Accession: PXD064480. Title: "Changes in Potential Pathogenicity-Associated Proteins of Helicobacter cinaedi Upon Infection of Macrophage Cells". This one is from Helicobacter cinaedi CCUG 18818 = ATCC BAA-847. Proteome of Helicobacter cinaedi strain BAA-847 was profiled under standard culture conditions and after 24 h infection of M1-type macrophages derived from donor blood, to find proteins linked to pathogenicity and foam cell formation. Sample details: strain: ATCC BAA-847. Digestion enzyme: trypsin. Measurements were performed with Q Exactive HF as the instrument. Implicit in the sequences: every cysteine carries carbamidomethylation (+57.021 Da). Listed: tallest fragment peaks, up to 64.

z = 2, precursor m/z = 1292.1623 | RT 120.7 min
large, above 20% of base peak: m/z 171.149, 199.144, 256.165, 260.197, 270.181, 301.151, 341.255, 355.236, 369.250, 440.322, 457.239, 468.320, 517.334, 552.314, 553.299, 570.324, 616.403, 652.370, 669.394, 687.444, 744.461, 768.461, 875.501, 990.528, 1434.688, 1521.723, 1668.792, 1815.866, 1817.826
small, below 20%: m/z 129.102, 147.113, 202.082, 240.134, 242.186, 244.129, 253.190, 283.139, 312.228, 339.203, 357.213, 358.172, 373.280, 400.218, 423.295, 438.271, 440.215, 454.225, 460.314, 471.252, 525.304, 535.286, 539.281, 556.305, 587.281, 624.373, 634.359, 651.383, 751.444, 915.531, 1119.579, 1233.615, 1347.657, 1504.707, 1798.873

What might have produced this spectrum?
VVIGVSNVFFSSNNEDMGAVGSLIK
Assignment confidence: confident

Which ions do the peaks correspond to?
| m/z | ion |
|---|---|
| 517.334 | y5 |
| 369.250 | b4 |
| 1521.723 | y15 |
| 199.144 | b2 |
| 744.461 | y8 |
| 616.403 | y6 |
| 875.501 | y9 |
| 768.461 | b8 |
| 1815.866 | y17 |
| 1668.792 | y16 |
| 669.394 | b7 |
| 270.181 | int(VIG) |
| 301.151 | int(VSN) |
| 1434.688 | y14 |
| 990.528 | y10 |
| 171.149 | a2 |
| 341.255 | a4 |
| 468.320 | b5 |
| 652.370 | b7-NH3 |
| 440.322 | a5 |
| 260.197 | y2 |
| 687.444 | y7 |
| 1233.615 | y12 |
| 1347.657 | y13 |
| 460.314 | y4 |
| 202.082 | int(SN) |
| 651.383 | b7-H2O |
| 1119.579 | y11 |
| 357.213 | int(IGVS) |
| 129.102 | y1-H2O |
| 147.113 | y1 |
| 400.218 | int(VSNV) |
| 373.280 | y3 |
| 283.139 | int(VSN-H2O) |
| 244.129 | int(GVS) |
| 358.172 | int(GVSN) |
| 312.228 | b3 |
| 242.186 | y2-H2O |
| 1504.707 | y15-NH3 |
| 915.531 | b9 |

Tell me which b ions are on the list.
b2, b3, b4, b5, b7, b8 and b9.

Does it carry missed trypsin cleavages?
Zero.

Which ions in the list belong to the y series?
y1, y2, y3, y4, y5, y6, y7, y8, y9, y10, y11, y12, y13, y14, y15, y16 and y17.

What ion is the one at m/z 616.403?
That's y6 at m/z 616.403, in other words the last 6 residues (VGSLIK), charge 1+.